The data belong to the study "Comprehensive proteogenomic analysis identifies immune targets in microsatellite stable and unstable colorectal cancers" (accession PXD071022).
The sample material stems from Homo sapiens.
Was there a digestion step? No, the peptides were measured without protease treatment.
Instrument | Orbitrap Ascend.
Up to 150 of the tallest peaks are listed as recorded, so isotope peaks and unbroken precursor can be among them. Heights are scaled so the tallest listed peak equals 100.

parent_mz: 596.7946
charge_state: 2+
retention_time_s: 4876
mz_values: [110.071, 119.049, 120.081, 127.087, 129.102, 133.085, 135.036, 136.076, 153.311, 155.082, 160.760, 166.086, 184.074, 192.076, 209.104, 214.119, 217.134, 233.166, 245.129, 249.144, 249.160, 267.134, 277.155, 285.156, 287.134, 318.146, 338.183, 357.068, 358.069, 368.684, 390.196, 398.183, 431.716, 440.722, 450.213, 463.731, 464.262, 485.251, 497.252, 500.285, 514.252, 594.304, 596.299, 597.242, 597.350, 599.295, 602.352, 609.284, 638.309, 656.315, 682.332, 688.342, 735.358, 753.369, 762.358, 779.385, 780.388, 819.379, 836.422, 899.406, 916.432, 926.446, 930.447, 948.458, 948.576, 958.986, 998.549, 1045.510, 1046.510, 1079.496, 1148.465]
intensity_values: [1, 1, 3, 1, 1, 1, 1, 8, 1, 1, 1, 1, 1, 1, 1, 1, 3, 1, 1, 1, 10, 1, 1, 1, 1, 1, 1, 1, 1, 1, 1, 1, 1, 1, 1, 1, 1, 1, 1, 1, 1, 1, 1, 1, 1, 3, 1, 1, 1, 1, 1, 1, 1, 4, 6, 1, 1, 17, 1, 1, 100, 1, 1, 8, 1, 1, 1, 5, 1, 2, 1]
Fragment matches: y2 (338.183), y3 (485.251), y4 (599.295), y5 (762.358), y6 (819.379), y7 (916.432), y8 (1079.496), b2 (277.155), y7-NH3 (899.406), b8-H2O++ (497.252), a2 (249.160), internal PG-CO (127.087), internal PG (155.082), internal YPG (318.146), internal PGYNFR (735.358), imm(F) (120.081), imm(Y) (136.076)
Interpretation: LYPGYNFRY
Match probability: 99%
Molecular formula: C59H77N13O14 | Matched intensity: 79% | Bonds covered: 7 of 8 | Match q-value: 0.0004 | Protein: P2X purinoceptor 7 (P2RX7, Q99572) | Protein positions: 287-295 | Organism: Homo sapiens | Observed mass: 1191.575 Da | Residues the ladder does not order: R8-Y9